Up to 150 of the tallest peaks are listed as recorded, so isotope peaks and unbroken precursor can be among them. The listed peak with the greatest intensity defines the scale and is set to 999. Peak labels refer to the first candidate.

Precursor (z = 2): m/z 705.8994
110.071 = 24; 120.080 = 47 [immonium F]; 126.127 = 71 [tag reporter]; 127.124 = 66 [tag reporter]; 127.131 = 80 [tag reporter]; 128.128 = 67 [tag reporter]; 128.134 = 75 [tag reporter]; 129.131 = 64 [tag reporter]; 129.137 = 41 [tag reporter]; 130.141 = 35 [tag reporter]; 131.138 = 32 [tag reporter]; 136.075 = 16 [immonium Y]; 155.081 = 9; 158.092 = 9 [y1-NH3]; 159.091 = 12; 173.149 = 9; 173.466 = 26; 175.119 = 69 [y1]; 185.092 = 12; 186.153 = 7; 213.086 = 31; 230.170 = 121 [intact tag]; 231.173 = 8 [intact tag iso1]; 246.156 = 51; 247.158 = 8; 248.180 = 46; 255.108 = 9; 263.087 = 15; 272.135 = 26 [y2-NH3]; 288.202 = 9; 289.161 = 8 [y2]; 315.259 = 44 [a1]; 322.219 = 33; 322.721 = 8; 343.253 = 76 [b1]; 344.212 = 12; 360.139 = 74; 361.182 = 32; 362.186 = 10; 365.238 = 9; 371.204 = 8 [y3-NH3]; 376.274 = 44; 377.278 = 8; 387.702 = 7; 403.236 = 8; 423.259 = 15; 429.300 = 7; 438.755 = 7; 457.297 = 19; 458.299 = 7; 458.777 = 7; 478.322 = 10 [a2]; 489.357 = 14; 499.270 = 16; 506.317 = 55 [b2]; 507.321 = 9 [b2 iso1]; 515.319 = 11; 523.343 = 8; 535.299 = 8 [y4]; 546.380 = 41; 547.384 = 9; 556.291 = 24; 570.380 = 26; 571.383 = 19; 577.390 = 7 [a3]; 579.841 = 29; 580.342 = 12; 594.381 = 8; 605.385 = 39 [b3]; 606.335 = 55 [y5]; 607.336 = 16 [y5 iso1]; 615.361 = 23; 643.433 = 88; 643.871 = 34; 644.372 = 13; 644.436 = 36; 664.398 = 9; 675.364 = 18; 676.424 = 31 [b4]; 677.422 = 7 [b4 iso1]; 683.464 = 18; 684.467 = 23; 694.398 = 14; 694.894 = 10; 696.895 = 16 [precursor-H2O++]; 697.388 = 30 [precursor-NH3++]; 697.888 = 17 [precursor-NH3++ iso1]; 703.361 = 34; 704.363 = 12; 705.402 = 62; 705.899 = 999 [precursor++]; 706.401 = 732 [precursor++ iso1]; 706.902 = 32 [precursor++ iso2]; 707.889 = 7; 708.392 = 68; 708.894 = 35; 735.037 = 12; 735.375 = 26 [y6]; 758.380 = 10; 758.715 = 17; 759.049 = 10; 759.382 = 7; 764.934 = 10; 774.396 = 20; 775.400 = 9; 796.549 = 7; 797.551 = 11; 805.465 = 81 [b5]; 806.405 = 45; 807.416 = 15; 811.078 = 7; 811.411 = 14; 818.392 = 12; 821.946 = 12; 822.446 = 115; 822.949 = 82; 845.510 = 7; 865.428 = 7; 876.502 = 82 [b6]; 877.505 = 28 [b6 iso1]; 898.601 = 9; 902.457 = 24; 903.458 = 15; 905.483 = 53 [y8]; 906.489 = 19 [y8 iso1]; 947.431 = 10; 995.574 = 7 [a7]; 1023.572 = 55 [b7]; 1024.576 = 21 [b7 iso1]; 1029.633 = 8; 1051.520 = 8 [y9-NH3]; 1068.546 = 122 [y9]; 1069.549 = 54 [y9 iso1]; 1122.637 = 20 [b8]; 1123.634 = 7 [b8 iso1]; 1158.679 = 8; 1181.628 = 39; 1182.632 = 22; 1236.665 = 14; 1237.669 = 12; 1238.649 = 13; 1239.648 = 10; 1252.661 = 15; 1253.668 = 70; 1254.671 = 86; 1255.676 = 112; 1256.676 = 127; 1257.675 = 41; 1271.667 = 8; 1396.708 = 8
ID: (+229.16)-LYVAEAFVNR
Posterior probability: 99%
Modified residues: a TMT 6/10/11-plex tag on the N-terminus
Calculated mass: 1409.7870 Da
Mass error: -1.9 ppm
Explained intensity: 60%
Bond coverage: 9 of 9
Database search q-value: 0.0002
From protein: Uncharacterized protein (CTHT_0047130, G0S9T7)
Protein's organism: Chaetomium thermophilum
Observed mass: 1409.784 Da

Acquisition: The origin of the sample is Thermochaetoides thermophila. Sample details: strain: CGMCC 3.17990; material: mycelium; medium: CCM medium; time: 3 days growth; temperature: 30, 50 and 55 °C mixed in one TMT set; fraction: 3. Proteins were cut into peptides with trypsin. Run on Q Exactive Plus, fragmented with HCD.